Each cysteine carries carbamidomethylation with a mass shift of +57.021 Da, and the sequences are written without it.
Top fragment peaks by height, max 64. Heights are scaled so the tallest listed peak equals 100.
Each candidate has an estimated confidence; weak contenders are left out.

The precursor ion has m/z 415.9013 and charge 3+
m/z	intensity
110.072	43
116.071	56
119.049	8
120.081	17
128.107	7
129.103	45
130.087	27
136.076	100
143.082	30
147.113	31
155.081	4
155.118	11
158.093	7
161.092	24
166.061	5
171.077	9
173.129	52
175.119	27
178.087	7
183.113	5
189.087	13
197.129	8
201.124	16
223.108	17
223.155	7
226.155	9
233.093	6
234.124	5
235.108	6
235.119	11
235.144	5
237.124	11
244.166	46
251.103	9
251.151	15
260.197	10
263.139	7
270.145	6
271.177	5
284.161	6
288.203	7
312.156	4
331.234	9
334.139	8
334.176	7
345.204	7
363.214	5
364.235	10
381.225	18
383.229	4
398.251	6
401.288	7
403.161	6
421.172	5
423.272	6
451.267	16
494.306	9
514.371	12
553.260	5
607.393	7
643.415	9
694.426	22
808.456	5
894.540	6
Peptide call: STYSISIIHPK (prob. 99%)
Modified residues: none | Chemical formula: C57H92N14O17 | Matched intensity: 48% | Backbone bonds with an ion: 8 of 10 | Protein match: Glutamyl aminopeptidase (Enpep, P16406) | Location: 233-243 | Observed mass: 1244.682 Da
Fragment assignments: {"110.072": "immonium H", "129.103": "y1-18", "130.087": "y1-17", "136.076": "immonium Y", "147.113": "y1", "161.092": "a2", "171.077": "b2-18", "189.087": "b2", "226.155": "y2-18", "244.166": "y2", "334.139": "b3-18", "363.214": "y3-18", "364.235": "int(IIH)", "381.225": "y3", "421.172": "b4-18", "451.267": "int(SIIH)", "494.306": "y4", "607.393": "y5", "694.426": "y6", "894.540": "y8"}

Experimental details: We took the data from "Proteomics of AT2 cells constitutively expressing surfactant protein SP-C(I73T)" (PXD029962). The origin of the sample is Mus musculus. Recorded for this sample: strain: C57BL/6J; material: isolated lung alveolar type 2 cells; genotype: Sftpc I73T knock-in (I73T/CreERT). Digested with trypsin. Tandem mass spectra were obtained on Q Exactive HF by means of HCD fragmentation.